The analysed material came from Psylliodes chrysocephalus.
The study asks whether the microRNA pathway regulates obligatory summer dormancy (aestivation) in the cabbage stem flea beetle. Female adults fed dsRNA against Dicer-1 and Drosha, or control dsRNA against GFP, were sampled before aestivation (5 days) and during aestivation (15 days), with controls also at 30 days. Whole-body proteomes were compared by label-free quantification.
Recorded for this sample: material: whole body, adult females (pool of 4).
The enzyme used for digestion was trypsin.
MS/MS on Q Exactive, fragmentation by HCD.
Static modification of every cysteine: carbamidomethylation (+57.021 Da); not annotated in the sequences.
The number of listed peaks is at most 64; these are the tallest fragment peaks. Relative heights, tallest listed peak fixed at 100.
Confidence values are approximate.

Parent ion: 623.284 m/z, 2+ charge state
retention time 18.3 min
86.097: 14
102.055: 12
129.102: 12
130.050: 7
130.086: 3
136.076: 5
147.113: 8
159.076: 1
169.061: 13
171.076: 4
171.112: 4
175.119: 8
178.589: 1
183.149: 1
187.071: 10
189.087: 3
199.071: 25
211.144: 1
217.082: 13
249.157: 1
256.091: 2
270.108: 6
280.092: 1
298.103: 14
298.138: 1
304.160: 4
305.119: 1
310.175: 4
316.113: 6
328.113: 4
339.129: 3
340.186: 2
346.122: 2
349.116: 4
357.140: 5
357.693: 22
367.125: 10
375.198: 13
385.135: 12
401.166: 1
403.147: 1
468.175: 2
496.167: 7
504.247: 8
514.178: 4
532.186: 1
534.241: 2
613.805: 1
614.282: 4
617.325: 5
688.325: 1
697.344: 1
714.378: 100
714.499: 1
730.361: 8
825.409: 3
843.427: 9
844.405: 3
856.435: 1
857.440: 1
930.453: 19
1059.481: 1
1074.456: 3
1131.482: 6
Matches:
1. EGESEPLEAER (99%)
Molecular formula: C50H80N14O23
Share of listed intensity explained: 74%
Bonds covered: 9 of 10
Protein match: non-specific serine/threonine protein kinase (PSYICH_LOCUS4557, A0A9P0CR31)
Taxon: Psylliodes chrysocephalus
Order not fixed by the main ion series: E1-G2
What each peak is:
mz,ion
714.378,y(6)
199.071,internal ES-18
357.693,y(6)^2
930.453,y(8)
86.097,L/I immonium
298.103,b(3)-18
217.082,internal ES
375.198,y(3)
169.061,b(2)-18
102.055,a(1)
385.135,b(4)-18
187.071,b(2)
843.427,y(7)
504.247,y(4)
175.119,y(1)
316.113,b(3)
617.325,y(5)
328.113,internal ESE-18
514.178,b(5)-18
304.160,y(2)
614.282,precursor-18^2
189.087,internal ES-28
825.409,y(7)-18
340.186,internal EPL
346.122,internal ESE
1059.481,y(9)
532.186,b(5)
697.344,y(6)-17
183.149,internal PL-28
159.076,a(2)
403.147,b(4)
211.144,internal PL